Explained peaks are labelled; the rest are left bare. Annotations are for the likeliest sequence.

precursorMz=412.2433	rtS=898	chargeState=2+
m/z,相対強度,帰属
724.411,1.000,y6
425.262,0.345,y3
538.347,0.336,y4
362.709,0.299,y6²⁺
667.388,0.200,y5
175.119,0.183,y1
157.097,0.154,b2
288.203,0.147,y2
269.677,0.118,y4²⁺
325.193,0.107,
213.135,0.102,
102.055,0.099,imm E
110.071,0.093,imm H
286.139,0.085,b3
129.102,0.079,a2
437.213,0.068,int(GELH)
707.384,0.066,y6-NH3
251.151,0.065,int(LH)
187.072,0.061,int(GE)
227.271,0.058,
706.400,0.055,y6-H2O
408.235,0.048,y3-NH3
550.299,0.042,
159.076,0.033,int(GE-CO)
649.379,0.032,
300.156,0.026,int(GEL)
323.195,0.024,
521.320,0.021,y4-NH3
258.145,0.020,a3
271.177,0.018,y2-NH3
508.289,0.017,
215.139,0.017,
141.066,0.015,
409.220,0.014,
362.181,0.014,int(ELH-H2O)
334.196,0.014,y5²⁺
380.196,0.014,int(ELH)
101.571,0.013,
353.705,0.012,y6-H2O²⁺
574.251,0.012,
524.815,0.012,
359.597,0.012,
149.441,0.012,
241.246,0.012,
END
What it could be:
* VGELHLR (0.99)
Modifications: none; Calculated mass: 822.4712 Da; Precursor mass error: +1.0 ppm; Matched intensity: 88%; Bond coverage: 6 of 6; Observed mass: 822.472 Da

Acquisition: Protease for the digest: trypsin. These are HCD spectra.